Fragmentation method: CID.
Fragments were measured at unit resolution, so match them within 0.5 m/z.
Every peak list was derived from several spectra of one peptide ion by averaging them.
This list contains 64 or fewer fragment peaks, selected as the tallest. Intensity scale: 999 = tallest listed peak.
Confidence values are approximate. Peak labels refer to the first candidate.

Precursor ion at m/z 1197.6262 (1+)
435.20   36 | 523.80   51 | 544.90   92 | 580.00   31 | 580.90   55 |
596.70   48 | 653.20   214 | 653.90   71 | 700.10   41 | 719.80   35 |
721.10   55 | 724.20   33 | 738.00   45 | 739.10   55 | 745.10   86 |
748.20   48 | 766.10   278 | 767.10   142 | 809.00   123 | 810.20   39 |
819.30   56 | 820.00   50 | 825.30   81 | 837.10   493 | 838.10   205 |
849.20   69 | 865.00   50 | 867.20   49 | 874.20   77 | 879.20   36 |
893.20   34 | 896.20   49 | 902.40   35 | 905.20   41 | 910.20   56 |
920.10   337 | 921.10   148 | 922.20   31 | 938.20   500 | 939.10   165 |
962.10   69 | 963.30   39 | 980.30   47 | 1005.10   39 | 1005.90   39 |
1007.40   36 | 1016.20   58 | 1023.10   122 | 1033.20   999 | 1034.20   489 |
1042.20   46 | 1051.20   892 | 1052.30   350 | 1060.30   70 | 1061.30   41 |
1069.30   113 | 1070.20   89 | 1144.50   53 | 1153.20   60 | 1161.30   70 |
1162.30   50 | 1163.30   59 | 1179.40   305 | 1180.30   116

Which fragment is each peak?
- 745.10: y7
- 766.10: b6
- 837.10: b7 +A
- 938.20: b8 +T
- 1051.20: b9 +L
- 920.10: b8-H2O
- 1033.20: b9-H2O
- 1179.40: p-H2O
- 767.10: b6 isotope
- 838.10: b7 isotope
- 921.10: b8-H2O isotope
- 939.10: b8 isotope
- 1034.20: b9-H2O isotope
- 1052.30: b9 isotope

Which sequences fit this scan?
HWEAELATLK - 0.99

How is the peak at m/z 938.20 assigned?
The m/z 938.20 peak is b8, meaning the first 8 residues (HWEAELAT), charge 1+.

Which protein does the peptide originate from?
Homer protein homolog 1 (Homer1, Q9Z214), residues 194 to 203.